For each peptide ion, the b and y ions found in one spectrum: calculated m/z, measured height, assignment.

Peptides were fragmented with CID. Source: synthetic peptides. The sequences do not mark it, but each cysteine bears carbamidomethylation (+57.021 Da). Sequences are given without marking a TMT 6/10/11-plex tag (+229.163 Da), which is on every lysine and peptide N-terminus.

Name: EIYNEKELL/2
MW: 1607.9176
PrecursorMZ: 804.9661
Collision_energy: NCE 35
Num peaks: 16
359.2128 19 b1
472.2969 14 b2
487.7896 2 y6 2+
569.3213 2 y7 2+
618.3555 19 b6 2+
625.8633 2 y8 2+
635.3602 9 b3
682.8768 100 b7 2+
731.4865 19 y4
739.4188 97 b8 2+
749.4031 15 b4
860.5291 4 y5
878.4457 15 b5
974.5720 12 y6
1137.6353 20 y7
1250.7194 14 y8

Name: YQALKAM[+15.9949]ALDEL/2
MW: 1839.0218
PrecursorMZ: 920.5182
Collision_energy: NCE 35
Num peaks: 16
393.2336 10 b1
521.2921 12 b2
567.3578 26 b6 2+
592.3292 10 b3
640.8755 18 b7 2+
676.3940 24 b8 2+
705.4133 12 b4
732.9361 32 b9 2+
790.4495 100 b10 2+
854.9708 86 b11 2+
1062.6711 16 b5
1133.7083 10 b6
1135.6230 8 y8
1248.7070 4 y9
1319.7443 6 y10
1447.8027 4 y11

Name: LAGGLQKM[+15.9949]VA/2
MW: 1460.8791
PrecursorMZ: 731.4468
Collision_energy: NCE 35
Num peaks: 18
343.2543 75 b1
414.2914 54 b2
471.3128 20 b3
524.8047 5 y8 2+
528.3343 22 b4
560.3233 2 y9 2+
563.8711 66 b7 2+
637.3887 86 b8 2+
641.4184 71 b5
686.9230 100 b9 2+
693.4167 3 y4
769.4769 27 b6
821.4752 17 y5
934.5593 5 y6
991.5807 14 y7
1048.6022 42 y8
1119.6394 58 y9
1126.7349 7 b7

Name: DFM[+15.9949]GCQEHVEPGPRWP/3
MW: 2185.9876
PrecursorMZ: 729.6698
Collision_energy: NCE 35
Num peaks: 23
345.1971 7 b1
492.2656 2 b2
537.7776 4 y9 2+
555.3038 4 y4
602.2989 4 y10 2+
612.3253 15 y5
625.7602 50 b8 2+
639.3010 4 b3
666.3282 2 y11 2+
675.2944 24 b9 2+
696.3224 7 b4
709.3780 100 y6
739.8157 24 b10 2+
788.3421 2 b11 2+
816.8528 4 b12 2+
838.4206 28 y7
856.3531 4 b5
921.9061 4 y15 2+
937.4890 20 y8
943.4297 4 b14 2+
984.4117 7 b6
1074.5480 7 y9
1113.4542 15 b7

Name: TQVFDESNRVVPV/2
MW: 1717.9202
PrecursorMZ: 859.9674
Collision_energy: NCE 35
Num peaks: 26
331.2179 7 b1
385.7296 2 y7 2+
459.2765 8 b2
558.3448 11 b3
569.3770 3 y5
581.2986 2 y10 2+
630.8328 1 y11 2+
653.8331 32 b9 2+
683.4199 2 y6
694.8621 4 y12 2+
703.3673 29 b10 2+
705.4133 12 b4
752.9015 100 b11 2+
770.4519 17 y7
801.4279 28 b12 2+
820.4402 48 b5
899.4945 38 y8
949.4828 12 b6
1014.5214 9 y9
1036.5149 3 b7
1150.5577 2 b8
1161.5898 10 y10
1260.6583 5 y11
1388.7168 6 y12
1405.7273 2 b10
1504.7958 9 b11

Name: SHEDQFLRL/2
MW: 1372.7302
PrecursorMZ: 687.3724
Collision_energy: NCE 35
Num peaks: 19
288.2030 2 y2
317.2022 7 b1
401.2871 2 y3
413.6983 18 b5 2+
454.2611 9 b2
487.2325 23 b6 2+
529.2749 5 y8 2+
543.7745 7 b7 2+
548.3555 5 y4
583.3038 20 b3
621.8251 34 b8 2+
676.4141 93 y5
698.3307 100 b4
791.4410 20 y6
826.3893 9 b5
920.4836 7 y7
973.4577 9 b6
1057.5425 14 y8
1086.5417 7 b7

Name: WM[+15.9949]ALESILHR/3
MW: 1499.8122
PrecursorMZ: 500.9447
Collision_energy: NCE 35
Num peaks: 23
175.1190 14 y1
213.1346 5 y3 2+
269.6766 5 y4 2+
312.1779 30 y2
313.1927 23 y5 2+
377.7140 11 y6 2+
416.2495 14 b1
425.2619 91 y3
434.2560 14 y7 2+
469.7745 9 y8 2+
538.3460 25 y4
543.2922 5 y9 2+
563.2849 43 b2
625.3780 77 y5
634.3220 100 b3
663.8575 30 b9 2+
747.4061 25 b4
754.4206 64 y6
867.5047 2 y7
876.4487 14 b5
963.4807 9 b6
1076.5648 2 b7
1189.6488 7 b8

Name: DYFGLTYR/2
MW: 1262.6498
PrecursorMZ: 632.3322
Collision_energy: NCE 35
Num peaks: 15
276.6606 2 y4 2+
338.1823 9 y2
345.1971 71 b1
378.7056 3 y6 2+
439.2299 8 y3
508.2605 33 b2
552.3140 6 y4
609.3355 27 y5
655.3289 33 b3
712.3503 68 b4
756.4039 35 y6
825.4344 86 b5
919.4672 100 y7
926.4821 71 b6
1089.5454 21 b7